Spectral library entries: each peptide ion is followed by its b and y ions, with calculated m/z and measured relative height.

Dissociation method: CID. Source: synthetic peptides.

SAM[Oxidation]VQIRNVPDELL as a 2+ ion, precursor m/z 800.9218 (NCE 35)
[245.19] 1 "y(2)"; [306.11] 1 "b(3)"; [374.23] 1 "y(3)"; [401.72] 1 "b(7)^2+"; [405.18] 1 "b(4)"; [458.74] 1 "b(8)^2+"; [478.26] 1 "y(8)^2+"; [489.26] 1 "y(4)"; [508.27] 1 "b(9)^2+"; [533.24] 2 "b(5)"
[556.80] 1 "b(10)^2+"; [586.31] 65 "y(5)"; [614.31] 1 "b(11)^2+"; [646.32] 5 "b(6)"; [648.37] 1 "y(11)^2+"; [678.83] 18 "b(12)^2+"; [685.38] 6 "y(6)"; [721.89] 5 "y(12)^2+"; [735.37] 61 "b(13)^2+"; [757.41] 1 "y(13)^2+"
[802.42] 1 "b(7)"; [916.47] 3 "b(8)"; [955.52] 10 "y(8)"; [1015.54] 100 "b(9)"; [1068.60] 5 "y(9)"; [1112.59] 1 "b(10)"; [1196.66] 3 "y(10)"; [1227.61] 2 "b(11)"; [1295.73] 2 "y(11)"; [1356.66] 3 "b(12)"
[1442.77] 1 "y(12)"; [1469.74] 1 "b(13)"; [1513.80] 1 "y(13)"

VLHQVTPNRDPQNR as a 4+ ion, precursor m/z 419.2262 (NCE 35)
[145.08] 1 "y(2)^2+"; [175.12] 1 "y(1)"; [175.61] 1 "b(3)^2+"; [209.11] 1 "y(3)^2+"; [213.16] 4 "b(2)"; [239.64] 1 "b(4)^2+"; [257.64] 3 "y(4)^2+"; [262.47] 1 "y(6)^3+"; [289.16] 6 "y(2)"; [289.18] 6 "b(5)^2+"
[315.15] 1 "y(5)^2+"; [332.84] 66 "y(8)^3+"; [339.70] 100 "b(6)^2+"; [349.20] 1 "b(9)^3+"; [350.22] 4 "b(3)"; [366.52] 9 "y(9)^3+"; [387.54] 3 "b(10)^3+"; [388.23] 3 "b(7)^2+"; [393.20] 4 "y(6)^2+"; [399.54] 43 "y(10)^3+"
[419.89] 1 "b(11)^3+"; [442.23] 2 "y(11)^3+"; [445.25] 1 "b(8)^2+"; [450.23] 12 "y(7)^2+"; [462.58] 2 "b(12)^3+"; [478.28] 5 "b(4)"; [487.92] 24 "y(12)^3+"; [498.75] 2 "y(8)^2+"; [514.27] 15 "y(4)"; [523.30] 3 "b(9)^2+"
[525.61] 26 "y(13)^3+"; [549.28] 23 "y(9)^2+"; [577.35] 11 "b(5)"; [580.81] 5 "b(10)^2+"; [598.81] 2 "y(10)^2+"; [629.30] 1 "y(5)"; [629.34] 1 "b(11)^2+"; [662.84] 2 "y(11)^2+"; [678.39] 12 "b(6)"; [731.37] 1 "y(12)^2+"

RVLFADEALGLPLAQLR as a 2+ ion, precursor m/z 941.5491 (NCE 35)
[288.20] 1 "y(2)"; [369.26] 2 "b(3)"; [416.26] 1 "y(3)"; [434.27] 1 "y(8)^2+"; [487.30] 3 "y(4)"; [508.28] 1 "b(9)^2+"; [516.33] 2 "b(4)"; [526.33] 2 "y(10)^2+"; [536.79] 1 "b(10)^2+"; [587.37] 4 "b(5)"
[593.33] 1 "b(11)^2+"; [600.38] 2 "y(5)"; [648.37] 1 "y(12)^2+"; [697.44] 12 "y(6)"; [698.40] 6 "b(13)^2+"; [702.39] 78 "b(6)"; [733.92] 2 "b(14)^2+"; [757.42] 2 "y(14)^2+"; [797.95] 6 "b(15)^2+"; [810.52] 9 "y(7)"
[831.44] 12 "b(7)"; [854.49] 5 "b(16)^2+"; [863.50] 3 "y(16)^2+"; [867.54] 11 "y(8)"; [902.47] 5 "b(8)"; [980.63] 6 "y(9)"; [1015.56] 6 "b(9)"; [1051.66] 18 "y(10)"; [1072.58] 7 "b(10)"; [1180.70] 100 "y(11)"
[1185.66] 23 "b(11)"; [1282.72] 2 "b(12)"; [1295.73] 6 "y(12)"; [1366.77] 7 "y(13)"; [1395.80] 5 "b(13)"; [1466.84] 5 "b(14)"; [1513.84] 3 "y(14)"; [1594.90] 2 "b(15)"; [1626.92] 3 "y(15)"; [1707.98] 8 "b(16)"
[1725.99] 7 "y(16)"

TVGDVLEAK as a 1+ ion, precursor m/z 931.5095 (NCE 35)
[347.19] 17 "y(3)"; [373.17] 12 "b(4)"; [460.28] 46 "y(4)"; [472.24] 11 "b(5)"; [559.34] 100 "y(5)"; [585.32] 19 "b(6)"; [674.37] 12 "y(6)"; [714.37] 42 "b(7)"; [731.39] 93 "y(7)"; [785.40] 39 "b(8)"
[830.46] 5 "y(8)"

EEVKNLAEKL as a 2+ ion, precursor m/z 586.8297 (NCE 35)
[259.09] 15 "b(2)"; [260.20] 34 "y(2)"; [357.20] 1 "b(6)^2+"; [358.16] 7 "b(3)"; [389.24] 11 "y(3)"; [392.71] 2 "b(7)^2+"; [408.25] 7 "y(7)^2+"; [457.23] 2 "b(8)^2+"; [457.79] 100 "y(8)^2+"; [460.28] 20 "y(4)"
[486.26] 4 "b(4)"; [521.28] 83 "b(9)^2+"; [522.31] 13 "y(9)^2+"; [573.36] 8 "y(5)"; [600.30] 3 "b(5)"; [687.40] 40 "y(6)"; [713.38] 9 "b(6)"; [784.42] 18 "b(7)"; [815.50] 24 "y(7)"; [913.46] 51 "b(8)"
[914.57] 41 "y(8)"; [1041.56] 4 "b(9)"; [1043.61] 1 "y(9)"

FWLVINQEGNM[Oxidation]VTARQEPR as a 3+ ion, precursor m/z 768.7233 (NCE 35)
[272.17] 3 "y(2)"; [334.15] 22 "b(2)"; [343.19] 1 "y(5)^2+"; [378.71] 1 "y(6)^2+"; [401.21] 1 "y(3)"; [429.23] 2 "y(7)^2+"; [447.24] 18 "b(3)"; [478.77] 1 "y(8)^2+"; [529.27] 1 "y(4)"; [546.31] 11 "b(4)"
[552.28] 1 "y(9)^2+"; [609.31] 2 "y(10)^2+"; [637.82] 14 "y(11)^2+"; [659.39] 8 "b(5)"; [685.37] 1 "y(5)"; [702.34] 17 "y(12)^2+"; [756.41] 4 "y(6)"; [773.43] 1 "b(6)"; [823.39] 58 "y(14)^2+"; [857.46] 1 "y(7)"
[879.93] 100 "y(15)^2+"; [888.45] 1 "b(15)^2+"; [901.49] 2 "b(7)"; [952.48] 1 "b(16)^2+"; [1030.54] 2 "b(8)"; [1065.53] 1 "b(18)^2+"; [1079.05] 2 "y(18)^2+"; [1087.56] 1 "b(9)"; [1103.56] 1 "y(9)"; [1201.60] 1 "b(10)"
[1274.63] 1 "y(11)"; [1348.64] 1 "b(11)"; [1403.67] 1 "y(12)"; [1531.73] 1 "y(13)"; [1548.75] 1 "b(13)"; [1619.79] 1 "b(14)"